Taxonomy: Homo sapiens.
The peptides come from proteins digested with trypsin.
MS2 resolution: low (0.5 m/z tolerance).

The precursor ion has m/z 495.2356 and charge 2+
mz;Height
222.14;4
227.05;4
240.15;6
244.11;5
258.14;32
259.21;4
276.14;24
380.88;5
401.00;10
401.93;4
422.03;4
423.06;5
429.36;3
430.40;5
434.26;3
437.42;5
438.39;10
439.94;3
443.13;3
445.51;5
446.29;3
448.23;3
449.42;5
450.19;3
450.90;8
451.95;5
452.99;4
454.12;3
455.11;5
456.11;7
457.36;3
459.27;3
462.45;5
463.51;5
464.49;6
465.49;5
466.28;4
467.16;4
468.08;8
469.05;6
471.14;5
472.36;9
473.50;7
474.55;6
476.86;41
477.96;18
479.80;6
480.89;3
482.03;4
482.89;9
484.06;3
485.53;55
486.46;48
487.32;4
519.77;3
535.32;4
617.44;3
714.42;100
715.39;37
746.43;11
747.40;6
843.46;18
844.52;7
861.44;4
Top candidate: SRPNSGDEK
Conf.: confident
Other contenders: none in contention
Formula: C38H64N14O17
Monoisotopic mass: 988.4574 Da
Mass error: -0.7 ppm
Share of listed intensity explained: 34%
Cleavages seen: 5 of 8
Protein match: Cytokine-like nuclear factor N-PAC (GLYR1, Q49A26)
Observed mass: 988.457 Da
Residues the ladder does not order: S1-R2, P3-N4, G6-D7
Assignments: {"244.11": "b(2)", "276.14": "y(2)", "438.39": "b(4)-NH3", "448.23": "y(4)", "535.32": "y(5)", "714.42": "b(7)", "715.39": "b(7) isotope", "746.43": "y(7)", "747.40": "y(7) isotope", "843.46": "b(8)", "844.52": "b(8) isotope"}